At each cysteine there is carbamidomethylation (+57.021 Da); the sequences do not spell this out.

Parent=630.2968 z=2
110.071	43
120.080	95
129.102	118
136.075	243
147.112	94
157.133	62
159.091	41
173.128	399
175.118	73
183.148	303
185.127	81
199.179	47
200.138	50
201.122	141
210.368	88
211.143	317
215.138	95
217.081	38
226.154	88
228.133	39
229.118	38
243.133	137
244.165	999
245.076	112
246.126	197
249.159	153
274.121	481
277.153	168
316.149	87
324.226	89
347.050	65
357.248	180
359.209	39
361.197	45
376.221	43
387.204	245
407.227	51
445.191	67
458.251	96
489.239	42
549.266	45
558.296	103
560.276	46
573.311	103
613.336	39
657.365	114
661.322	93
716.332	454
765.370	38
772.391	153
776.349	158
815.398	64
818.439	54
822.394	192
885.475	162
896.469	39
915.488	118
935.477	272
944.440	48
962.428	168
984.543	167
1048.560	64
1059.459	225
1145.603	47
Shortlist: {"SIDEVPEEWR": 0.99}
Chemical formula: C55H82N14O20 | Mass error: -3.1 ppm | Matched intensity: 19% | Neutral mass: 1258.579 Da | Residues the ladder does not order: S1-I2, P6-E8
Marked peaks:
175.118 → y1
361.197 → y2
716.332 → y5
815.398 → y6
944.440 → y7
1059.459 → y8
201.122 → b2
316.149 → b3
445.191 → b4
173.128 → a2
159.091 → immonium W
Likely also present: IPIIGTEQYPK, 2+, precursor 629.85. Ions: y1 147.112, b2 211.143, y2 244.165, b3 324.226, y3 407.227, y6 765.370, y7 822.394, y8 935.477, y9 1048.560

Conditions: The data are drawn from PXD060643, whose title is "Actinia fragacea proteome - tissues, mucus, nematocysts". Sample origin: Actinia fragacea. Enzymatic digestion was performed using trypsin. Mass spectrometer Q Exactive HF, fragmentation HCD.